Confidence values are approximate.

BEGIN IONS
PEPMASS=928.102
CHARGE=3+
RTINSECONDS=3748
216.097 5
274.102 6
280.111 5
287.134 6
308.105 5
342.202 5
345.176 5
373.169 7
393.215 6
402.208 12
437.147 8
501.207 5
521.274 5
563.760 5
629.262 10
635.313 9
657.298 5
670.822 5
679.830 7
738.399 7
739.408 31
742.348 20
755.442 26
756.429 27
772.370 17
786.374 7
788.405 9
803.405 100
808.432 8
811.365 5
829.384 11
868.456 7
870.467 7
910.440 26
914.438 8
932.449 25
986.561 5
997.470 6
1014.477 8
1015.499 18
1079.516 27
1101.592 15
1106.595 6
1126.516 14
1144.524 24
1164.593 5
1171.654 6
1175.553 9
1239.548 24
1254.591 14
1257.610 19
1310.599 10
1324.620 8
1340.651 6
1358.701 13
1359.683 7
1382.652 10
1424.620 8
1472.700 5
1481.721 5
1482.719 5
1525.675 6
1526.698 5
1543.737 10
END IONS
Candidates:
* AYHEQLSVSEITNAC(cam)FEPANQM(ox)VK (almost certain)
PTMs: carbamidomethylation on C15 and oxidation on M22; Cleavages seen: 15 of 23; From protein: Tubulin alpha chain (100119612, A0A7M7LM27); Location: 281-304; Residues the ladder does not order: A1-E4, V8-E10, P18-A19, M22-K24
Marked peaks:
ion	m/z
y3	393.215
y4	521.274
y5	635.313
y7	803.405
y7^2	402.208
y8	932.449
y9	1079.516
y10	1239.548
y11	1310.599
y12	1424.620
y13	1525.675
b4	501.207
b5	629.262
b6	742.348
b7	829.384
b10	1144.524
b11	1257.610
b12^2	679.830
b13	1472.700
b14	1543.737
b14^2	772.370
y7-CH4SO	739.408
y7-NH3	786.374
y8-CH4SO	868.456
y8-H2O	914.438
y10-CH4SO	1175.553
b7-H2O	811.365
b8-H2O	910.440
b9-H2O	997.470
b10-H2O	1126.516
b10-H2O^2	563.760
b12-H2O	1340.651
b12-H2O^2	670.822
b14-NH3	1526.698
internal TN	216.097
internal C(cam)F-CO	280.111
internal TNA	287.134
internal C(cam)F	308.105
internal C(cam)FE	437.147
internal PANQM(ox)V	657.298

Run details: The sample under study is from Nasonia vitripennis. The peptides result from digestion with trypsin. Instrument = Q Exactive HF.